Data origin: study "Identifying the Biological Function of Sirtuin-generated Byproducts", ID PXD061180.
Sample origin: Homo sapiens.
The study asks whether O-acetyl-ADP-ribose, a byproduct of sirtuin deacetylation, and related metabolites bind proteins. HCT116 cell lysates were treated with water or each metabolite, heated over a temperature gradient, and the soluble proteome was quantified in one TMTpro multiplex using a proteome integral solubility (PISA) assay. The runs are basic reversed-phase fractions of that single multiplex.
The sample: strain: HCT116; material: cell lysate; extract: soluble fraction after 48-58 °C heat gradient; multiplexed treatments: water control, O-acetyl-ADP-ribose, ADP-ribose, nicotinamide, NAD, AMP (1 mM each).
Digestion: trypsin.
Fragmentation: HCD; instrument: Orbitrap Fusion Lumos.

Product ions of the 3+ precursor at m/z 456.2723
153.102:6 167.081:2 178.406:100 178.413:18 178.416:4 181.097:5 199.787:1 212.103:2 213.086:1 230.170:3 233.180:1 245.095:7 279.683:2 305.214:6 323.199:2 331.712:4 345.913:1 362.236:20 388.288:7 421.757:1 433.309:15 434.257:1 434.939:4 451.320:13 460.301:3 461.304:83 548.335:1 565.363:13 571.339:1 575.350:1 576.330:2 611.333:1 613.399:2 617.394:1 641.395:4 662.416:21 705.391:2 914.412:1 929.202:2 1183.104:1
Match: [TMTpro]-GVPM[Oxidation]PNK[TMTpro]
Match confidence: firm, 99%
Modified residues: a TMTpro tag on the N-terminus, oxidation on M4 and a TMTpro tag on K7; Matched intensity: 54%; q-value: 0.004; Protein match: Alpha-2-macroglobulin (A2M, Q7SIH1); Residues: 376-382; Precursor neutral mass: 1365.795 Da; Order not shown by the fragments: P3-M4
Assignments:
internal PN 212.103
internal PM[Oxidation] 245.095
cleaved tag 305.214
y3-NH3^2 323.199
y3^2 331.712
b1 362.236
a2 433.309
p-CH4SO^3 434.939
y1 451.320
b2 461.304
y2-NH3 548.335
y2 565.363
b4-CH4SO 641.395
y3 662.416
b4 705.391